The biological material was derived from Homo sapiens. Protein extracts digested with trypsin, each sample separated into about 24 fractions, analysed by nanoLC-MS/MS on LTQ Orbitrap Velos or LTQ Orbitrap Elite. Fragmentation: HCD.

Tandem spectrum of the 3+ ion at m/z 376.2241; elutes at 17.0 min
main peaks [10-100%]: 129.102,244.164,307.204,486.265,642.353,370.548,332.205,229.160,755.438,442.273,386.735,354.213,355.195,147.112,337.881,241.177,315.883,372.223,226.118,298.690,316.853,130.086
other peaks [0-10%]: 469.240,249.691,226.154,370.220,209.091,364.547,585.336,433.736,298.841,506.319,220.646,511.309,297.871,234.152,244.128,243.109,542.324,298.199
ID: DKKIGVNQPK
Reliability: 0.99
Alternatives: n/a
Formula: C49H87N15O15; Precursor mass error: -0.1 ppm; Bond coverage: 9 of 9; Species: Homo sapiens; Precursor neutral mass: 1125.650 Da
Peak annotations: 129.102 = y1-H2O | 130.086 = y1-NH3 | 147.112 = y1 | 226.118 = b2-H2O | 226.154 = y2-H2O | 234.152 = b4-H2O²⁺ | 243.109 = internal NQ | 244.128 = b2 | 244.164 = y2 | 337.881 = y9³⁺ | 354.213 = b3-H2O | 355.195 = b3-NH3 | 370.220 = p-H2O³⁺ | 370.548 = p-NH3³⁺ | 372.223 = b3 | 433.736 = b8-NH3²⁺ | 442.273 = y8²⁺ | 469.240 = y4-NH3 | 486.265 = y4 | 506.319 = y9²⁺ | 542.324 = b5 | 585.336 = y5 | 642.353 = y6 | 755.438 = b7